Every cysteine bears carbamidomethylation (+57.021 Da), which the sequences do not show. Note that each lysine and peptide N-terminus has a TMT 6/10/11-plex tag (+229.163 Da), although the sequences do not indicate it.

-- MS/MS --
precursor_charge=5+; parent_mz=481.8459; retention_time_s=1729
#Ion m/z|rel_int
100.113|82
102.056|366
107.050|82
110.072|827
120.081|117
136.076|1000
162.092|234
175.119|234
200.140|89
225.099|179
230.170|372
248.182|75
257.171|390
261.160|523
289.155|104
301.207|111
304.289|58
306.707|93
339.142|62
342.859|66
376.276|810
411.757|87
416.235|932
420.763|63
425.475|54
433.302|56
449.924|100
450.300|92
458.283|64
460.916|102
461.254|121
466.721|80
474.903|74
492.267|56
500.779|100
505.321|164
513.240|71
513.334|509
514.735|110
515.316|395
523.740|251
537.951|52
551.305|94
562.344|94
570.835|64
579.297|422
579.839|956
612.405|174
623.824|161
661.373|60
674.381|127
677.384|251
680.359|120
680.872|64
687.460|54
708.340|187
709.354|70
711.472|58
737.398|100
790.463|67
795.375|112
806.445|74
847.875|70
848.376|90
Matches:
1. ADYESHNLYT[Dehydrated]CEVVHK - more likely than not, 75%
2. ADYESHNLYTCE[Dehydrated]VVHK - less likely, 10%
Fragment ions for the first candidate:
y1	376.28
y2	513.33
y2++	257.17
y3	612.41
y3++	306.71
y4	711.47
y5++	420.76
y6++	500.78
y8++	623.82
y9++	680.36
y10++	737.40
b1	301.21
b2	416.24
b3	579.30
b4	708.34
b5	795.38
b6++	466.72
b7++	523.74
b12++	847.88
y5-H2O++	411.76
y6-NH3++	492.27
b7-H2O++	514.74
a3	551.31
internal SH	225.10
internal SHN	339.14
immonium E	102.06
immonium H	110.07
immonium Y	136.08
tag ion	230.17
b12++ M+1	848.38

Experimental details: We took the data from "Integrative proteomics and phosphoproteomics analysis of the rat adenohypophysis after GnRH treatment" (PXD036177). The sample analysed here came from Rattus norvegicus. The proteins underwent trypsin digestion. For these measurements the instrument was Q Exactive HF and fragmentation was done by HCD.